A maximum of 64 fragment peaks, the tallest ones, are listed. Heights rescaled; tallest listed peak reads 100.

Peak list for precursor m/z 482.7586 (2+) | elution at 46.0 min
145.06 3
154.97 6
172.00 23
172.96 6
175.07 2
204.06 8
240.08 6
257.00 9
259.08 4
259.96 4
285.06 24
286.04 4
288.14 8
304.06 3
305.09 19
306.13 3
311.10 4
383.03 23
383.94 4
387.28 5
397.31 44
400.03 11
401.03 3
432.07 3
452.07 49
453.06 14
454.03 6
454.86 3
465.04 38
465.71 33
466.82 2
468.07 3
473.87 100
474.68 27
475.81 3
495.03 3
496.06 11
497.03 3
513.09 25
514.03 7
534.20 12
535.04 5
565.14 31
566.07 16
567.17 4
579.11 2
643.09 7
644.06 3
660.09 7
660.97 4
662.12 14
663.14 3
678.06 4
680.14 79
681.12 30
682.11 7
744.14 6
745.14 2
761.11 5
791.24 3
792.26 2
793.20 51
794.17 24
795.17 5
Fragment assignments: y2 +GK at 204.06 | y3 +T at 305.09 | y4 +F at 452.07 | y5 +I at 565.14 | y6 +D at 680.14 | y7 +L at 793.20 | y7^2 at 397.31 | b2 +GN at 172.00 | b3 +L at 285.06 | b4 +D at 400.03 | b5 +I at 513.09 | b6 +F at 660.09 | b7 +T at 761.11 | y3-17 at 288.14 | y6-18 at 662.12 | b2-17 at 154.97 | b4-17 at 383.03 | b5-18 at 495.03 | b5-17 at 496.06 | b6-17 at 643.09 | b7-17 at 744.14 | a3 at 257.00 | prec-18^2 at 473.87 | b4-17 13C at 383.94 | b4 13C at 401.03 | y4 13C at 453.06 | b5-17 13C at 497.03 | b5 13C at 514.03 | b6-17 13C at 644.06 | b6 13C at 660.97 | y6 13C at 681.12 | b7-17 13C at 745.14 | y7 13C at 794.17
Ranking:
* GNLDIFTGK - 0.99
Modifications: none
Formula: C43H69N11O14
Mass error: +0.1 ppm
Explained intensity: 74%
Observed mass: 963.503 Da
Residues the ladder does not order: G1-N2, G8-K9

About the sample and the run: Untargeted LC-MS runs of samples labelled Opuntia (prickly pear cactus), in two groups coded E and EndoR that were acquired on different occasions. Enzyme used for proteolysis: trypsin. Method used for fragmentation: CID. The fragment scans are low resolution (about ±0.5 m/z).